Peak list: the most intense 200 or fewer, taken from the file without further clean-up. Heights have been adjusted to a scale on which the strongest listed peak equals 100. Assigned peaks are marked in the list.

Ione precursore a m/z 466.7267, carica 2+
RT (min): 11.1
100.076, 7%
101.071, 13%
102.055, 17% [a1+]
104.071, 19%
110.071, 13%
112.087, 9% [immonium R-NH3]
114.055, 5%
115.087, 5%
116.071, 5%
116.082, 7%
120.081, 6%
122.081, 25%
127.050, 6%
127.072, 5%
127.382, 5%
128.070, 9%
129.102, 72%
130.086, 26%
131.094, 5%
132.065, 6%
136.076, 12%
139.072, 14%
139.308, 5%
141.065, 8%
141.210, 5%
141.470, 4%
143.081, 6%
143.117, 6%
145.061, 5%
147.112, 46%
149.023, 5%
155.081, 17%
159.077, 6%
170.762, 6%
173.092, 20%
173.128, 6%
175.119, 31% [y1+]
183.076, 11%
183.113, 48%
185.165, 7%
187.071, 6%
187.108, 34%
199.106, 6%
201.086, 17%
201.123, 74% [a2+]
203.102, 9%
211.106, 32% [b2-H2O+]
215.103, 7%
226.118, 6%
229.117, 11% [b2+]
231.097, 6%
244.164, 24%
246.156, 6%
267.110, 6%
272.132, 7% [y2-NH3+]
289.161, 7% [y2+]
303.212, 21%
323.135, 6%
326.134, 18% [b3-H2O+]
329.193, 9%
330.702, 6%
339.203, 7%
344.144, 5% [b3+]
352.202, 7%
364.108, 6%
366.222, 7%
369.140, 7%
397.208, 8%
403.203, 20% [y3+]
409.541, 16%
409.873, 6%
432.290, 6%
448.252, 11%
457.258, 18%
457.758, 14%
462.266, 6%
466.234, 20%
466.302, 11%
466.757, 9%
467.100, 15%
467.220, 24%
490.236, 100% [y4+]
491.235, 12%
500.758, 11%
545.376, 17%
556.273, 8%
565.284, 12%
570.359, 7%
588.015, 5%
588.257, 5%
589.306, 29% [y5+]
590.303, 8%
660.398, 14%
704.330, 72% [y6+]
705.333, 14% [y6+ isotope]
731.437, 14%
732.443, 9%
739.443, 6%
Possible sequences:
- EVDVSNNR	0.99
Calculated monoisotopic mass: 931.4359 Da | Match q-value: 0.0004 | Observed mass: 931.439 Da

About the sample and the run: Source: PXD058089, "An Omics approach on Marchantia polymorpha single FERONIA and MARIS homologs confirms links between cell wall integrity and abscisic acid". The sample was taken from Marchantia polymorpha. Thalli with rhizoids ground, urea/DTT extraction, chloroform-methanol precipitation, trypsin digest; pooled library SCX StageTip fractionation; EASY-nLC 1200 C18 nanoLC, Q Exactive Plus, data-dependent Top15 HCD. Sample details: run type: fraction series; material: thallus with rhizoids; pooled conditions: Tak-1, Tak-2, Mpfer-1, Mpmri-1; extract: strong cation exchange fractionation; fraction: SCX fraction 6. Proteolytic enzyme: trypsin. Precursors were fragmented using HCD; instrument: Q Exactive Plus.